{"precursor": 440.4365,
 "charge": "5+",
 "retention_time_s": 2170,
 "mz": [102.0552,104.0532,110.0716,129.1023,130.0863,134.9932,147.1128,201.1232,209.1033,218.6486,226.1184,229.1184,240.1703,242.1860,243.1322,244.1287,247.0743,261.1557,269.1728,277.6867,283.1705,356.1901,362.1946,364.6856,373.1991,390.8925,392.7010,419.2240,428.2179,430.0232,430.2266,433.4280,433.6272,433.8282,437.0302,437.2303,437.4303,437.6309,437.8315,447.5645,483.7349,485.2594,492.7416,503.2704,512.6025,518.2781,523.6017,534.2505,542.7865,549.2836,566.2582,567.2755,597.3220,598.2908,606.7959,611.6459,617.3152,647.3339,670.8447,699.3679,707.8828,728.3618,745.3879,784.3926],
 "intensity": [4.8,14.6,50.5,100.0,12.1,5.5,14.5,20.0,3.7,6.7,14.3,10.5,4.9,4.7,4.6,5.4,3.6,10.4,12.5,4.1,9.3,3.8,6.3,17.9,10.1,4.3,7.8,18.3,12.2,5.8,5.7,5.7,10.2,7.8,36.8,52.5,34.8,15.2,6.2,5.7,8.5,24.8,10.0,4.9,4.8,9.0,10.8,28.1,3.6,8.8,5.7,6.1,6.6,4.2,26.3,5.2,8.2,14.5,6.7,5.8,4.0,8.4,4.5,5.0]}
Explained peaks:
* 147.1128 = y1 +K
* 261.1557 = y2 +N
* 419.2240 = y4 +SA
* 534.2505 = y5 +D
* 647.3339 = y6 +I
* 784.3926 = y7 +H
* 392.7010 = y7^2+
* 428.2179 = y8^2+ +A
* 492.7416 = y9^2+ +E
* 549.2836 = y10^2+ +L
* 606.7959 = y11^2+ +D
* 670.8447 = y12^2+ +K
* 447.5645 = y12^3+
* 485.2594 = y13^3+ +L
* 523.6017 = y14^3+ +D
* 129.1023 = b2^2+ +KK
* 745.3879 = b6
* 373.1991 = b6^2+
* 707.8828 = b12^2+
* 130.0863 = y1-NH3
* 244.1287 = y2-NH3
* 483.7349 = y9-H2O^2+
* 240.1703 = b2-NH3
* 728.3618 = b6-NH3
* 364.6856 = b6-NH3^2+
* 542.7865 = b9-NH3^2+
* 699.3679 = b12-NH3^2+
* 437.0302 = precursor-NH3^5+
* 201.1232 = int DL-CO
* 209.1033 = int AH
* 229.1184 = int DL
* 242.1860 = int KL
* 243.1322 = int LE
* 247.0743 = int MD
* 102.0552 = immonium E
* 104.0532 = immonium M
* 110.0716 = immonium H
* 437.2303 = precursor-NH3^5+ 13C
* 437.4303 = precursor-NH3^5+ 13C2
* 437.6309 = precursor-NH3^5+ 13C3
Best hit: KKLEMDLKDLEAHIDSANK (99%)
PTMs: none
Molecular formula: C94H160N26O32S
Calculated mass: 2197.1413 Da
Intensity explained: 80%
Bond coverage: 14 of 18
Organism: Homo sapiens
Precursor neutral mass: 2197.146 Da
Residues whose order the peaks leave open: L3-M5, S16-A17

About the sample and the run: The sample comes from Homo sapiens. Conditions of this sample: strain: HUVEC; material: endothelial cell lysate immunoprecipitate; genotype: p130Cas 15F mutant overexpression; treatment: untreated; time: 0 min; extract: p130Cas IP; method: nanoLC-MS/MS Q Exactive, label-free DDA. Protein digestion was performed with trypsin. Fragmentation method: HCD.